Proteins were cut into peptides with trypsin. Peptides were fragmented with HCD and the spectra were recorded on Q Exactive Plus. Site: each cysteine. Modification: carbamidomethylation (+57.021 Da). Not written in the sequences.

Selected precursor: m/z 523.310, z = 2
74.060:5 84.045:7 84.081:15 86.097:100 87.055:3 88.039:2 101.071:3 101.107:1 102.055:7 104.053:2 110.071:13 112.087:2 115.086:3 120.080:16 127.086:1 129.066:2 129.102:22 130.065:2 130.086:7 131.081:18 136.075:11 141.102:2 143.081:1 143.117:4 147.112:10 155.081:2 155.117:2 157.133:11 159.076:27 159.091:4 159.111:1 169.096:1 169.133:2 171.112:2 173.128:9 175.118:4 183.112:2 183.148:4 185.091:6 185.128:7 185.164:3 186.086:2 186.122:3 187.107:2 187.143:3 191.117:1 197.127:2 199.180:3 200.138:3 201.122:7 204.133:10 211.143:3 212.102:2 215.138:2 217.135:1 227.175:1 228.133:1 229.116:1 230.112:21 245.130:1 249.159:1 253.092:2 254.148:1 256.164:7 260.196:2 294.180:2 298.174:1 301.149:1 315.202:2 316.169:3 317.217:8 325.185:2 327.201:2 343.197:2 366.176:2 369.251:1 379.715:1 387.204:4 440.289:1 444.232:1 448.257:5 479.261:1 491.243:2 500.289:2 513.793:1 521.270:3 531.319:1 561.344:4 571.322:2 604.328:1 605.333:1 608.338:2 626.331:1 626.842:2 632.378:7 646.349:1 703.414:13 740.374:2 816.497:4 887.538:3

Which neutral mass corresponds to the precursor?
By the relation M = (m/z − 1.00728) × 2, M is 1044.605 Da.

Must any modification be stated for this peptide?
No reportable modification.

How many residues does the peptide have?
Peptide length = 11 residues.

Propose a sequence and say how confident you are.
SAALAALMLGK
Estimated confidence: 99%

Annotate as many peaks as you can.
84.081 imm(K-NH3); 86.097 imm(L/I); 101.107 imm(K); 104.053 imm(M); 115.086 internal AA-CO; 129.102 y1-H2O; 130.086 y1-NH3; 131.081 a2; 143.081 internal AA; 143.117 internal LG-CO; 147.112 y1; 157.133 internal AL-CO; 159.076 b2; 171.112 internal LG; 185.128 internal AL; 186.122 y2-H2O; 187.107 y2-NH3; 204.133 y2; 212.102 b3-H2O; 217.135 internal LM-CO; 230.112 b3; 245.130 internal LM; 256.164 internal AAL; 315.202 a4; 316.169 internal ALM; 317.217 y3; 325.185 b4-H2O; 327.201 internal AALA; 343.197 b4; 369.251 internal LAAL; 387.204 internal AALM; 448.257 y4; 561.344 y5; 632.378 y6; 703.414 y7; 816.497 y8; 887.538 y9

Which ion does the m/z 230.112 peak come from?
Ion b3 is the peak at m/z 230.112: the first 3 residues (SAA), charge 1+.